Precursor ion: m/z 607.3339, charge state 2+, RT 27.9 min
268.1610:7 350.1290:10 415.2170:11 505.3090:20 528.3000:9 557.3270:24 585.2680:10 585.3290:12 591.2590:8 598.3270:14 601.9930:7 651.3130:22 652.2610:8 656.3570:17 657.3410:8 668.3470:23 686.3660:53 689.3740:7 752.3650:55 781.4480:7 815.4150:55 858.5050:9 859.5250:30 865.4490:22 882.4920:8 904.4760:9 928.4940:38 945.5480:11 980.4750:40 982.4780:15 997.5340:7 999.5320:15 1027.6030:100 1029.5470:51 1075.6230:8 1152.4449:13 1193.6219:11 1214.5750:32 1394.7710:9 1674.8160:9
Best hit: AITLEEPLKAE
Posterior probability: 99%
Modified residues: none; Elemental formula: C54H92N12O19; Backbone bonds with an ion: 5 of 10; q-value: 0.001; From protein: Amine oxidase (PDIGIT_LOCUS8164, A0A9W4UI21); Taxon: Periconia digitata; Precursor neutral mass: 1212.653 Da; Cleavage: one end was not made by the enzyme
Fragment assignments: b3-H2O at 268.16, b5 at 528.30, y5 at 557.33, parent-H2O 2+ at 598.33, b6 at 657.34, y6 at 686.37, y7 at 815.42, y8 at 928.49, y9 at 1029.55

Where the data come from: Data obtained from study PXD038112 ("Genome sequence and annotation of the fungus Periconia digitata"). The sample comes from Periconia digitata. Sample conditions: strain: Y3 (CNCM I-4278); material: mycelium. Protein digestion was performed with trypsin. Instrument = timsTOF Pro.